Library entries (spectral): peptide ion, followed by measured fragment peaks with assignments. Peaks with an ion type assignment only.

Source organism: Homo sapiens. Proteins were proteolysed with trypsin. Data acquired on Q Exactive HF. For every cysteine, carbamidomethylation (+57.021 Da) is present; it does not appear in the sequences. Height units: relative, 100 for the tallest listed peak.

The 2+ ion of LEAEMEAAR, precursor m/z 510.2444
158.092; 4 <y1-NH3>
173.091; 4 <int(EA-CO)>
175.119; 26 <y1>
201.086; 11 <int(EA)>
215.139; 68 <a2>
233.094; 3 <int(EM-CO)>
243.133; 46 <b2>
261.088; 4 <int(EM)>
300.164; 4 <y3-NH3>
314.168; 4 <b3>
317.191; 16 <y3>
332.126; 5 <int(AEM)>
446.234; 16 <y4>
577.275; 37 <y5>
706.316; 22 <y6>
777.356; 100 <y7>
888.386; 6 <y8-H2O>
906.394; 27 <y8>
Conf.: near certain

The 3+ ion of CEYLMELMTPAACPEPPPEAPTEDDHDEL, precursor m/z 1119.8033
199.107; 15 <int(TP)>
227.102; 29 <int(PE)>
240.135; 21 <int(PAA)>
290.080; 22 <b2>
324.156; 15 <int(PEP)>
387.132; 24 <int(CPE)>
400.164; 33 <int(PAAC)>
421.210; 13 <int(PEPP)>
453.144; 34 <b3>
566.225; 19 <b4>
626.257; 39 <int(PAACPE)>
628.250; 15 <y5>
697.265; 13 <b5>
732.810; 32 <y13^2+>
781.336; 88 <y14^2+>
826.307; 26 <b6>
939.383; 27 <b7>
1070.426; 63 <b8>
1141.469; 30 <y10>
1171.478; 19 <b9>
1367.567; 58 <y12>
1464.606; 43 <y13>
1561.664; 100 <y14>
1787.780; 18 <y16>
Conf.: near certain

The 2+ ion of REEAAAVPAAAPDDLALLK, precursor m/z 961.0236
147.113; 33 <y1>
240.135; 14 <int(PAA)>
260.197; 39 <y2>
328.113; 37 <int(PDD)>
373.281; 25 <y3>
441.196; 21 <int(PDDL)>
444.320; 15 <y4>
557.402; 12 <y5>
628.307; 12 <b6>
672.430; 11 <y6>
699.378; 18 <a7>
727.372; 100 <b7>
884.506; 21 <y8>
895.463; 12 <b9>
966.496; 26 <b10>
1009.542; 18 <y10-NH3>
1037.537; 95 <b11>
1194.680; 30 <y12>
1249.624; 16 <b13>
1364.648; 42 <b14>
1520.775; 6 <a16>
1548.760; 22 <b16>
1633.851; 11 <a17>
1661.833; 19 <b17>
1774.947; 11 <b18>
Conf.: near certain

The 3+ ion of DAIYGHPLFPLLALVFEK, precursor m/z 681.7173
147.113; 35 <y1>
159.076; 76 <a2>
183.149; 62 <int(PL-CO)>
185.128; 32 <int(AI)>
187.071; 50 <b2>
195.087; 24 <int(GH)>
211.144; 63 <int(PL)>
258.144; 31 <y2-H2O>
276.155; 29 <y2>
277.118; 17 <int(FE)>
284.196; 18 <int(ALV)>
298.211; 21 <int(LLA)>
300.155; 22 <b3>
358.150; 59 <int(YGH)>
395.264; 21 <int(PLLA)>
423.224; 83 <y3>
522.293; 43 <y4>
607.418; 17 <int(PLLALV)>
629.301; 24 <a6>
635.380; 43 <y5>
657.301; 50 <b6>
706.413; 100 <y6>
819.498; 73 <y7>
867.436; 31 <b8>
932.581; 26 <y8>
986.503; 27 <a9>
1014.503; 92 <b9>
1029.637; 46 <y9>
1224.649; 30 <b11>
1386.847; 45 <y12>
Conf.: near certain

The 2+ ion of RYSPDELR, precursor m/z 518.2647
157.108; 12 <y1-H2O>
158.093; 25 <y1-NH3>
175.119; 91 <y1>
215.138; 13 <int(EL-CO)>
243.134; 16 <int(EL)>
288.203; 100 <y2>
407.202; 11 <b3>
417.243; 42 <y3>
509.750; 16 <prec-NH3^2+>
602.257; 20 <b5-NH3>
619.283; 87 <b5>
629.319; 16 <y5>
716.359; 19 <y6>
720.328; 21 <a6>
731.299; 14 <b6-NH3>
748.325; 78 <b6>
833.411; 10 <a7>
861.407; 19 <b7>
879.413; 25 <y7>
Conf.: near certain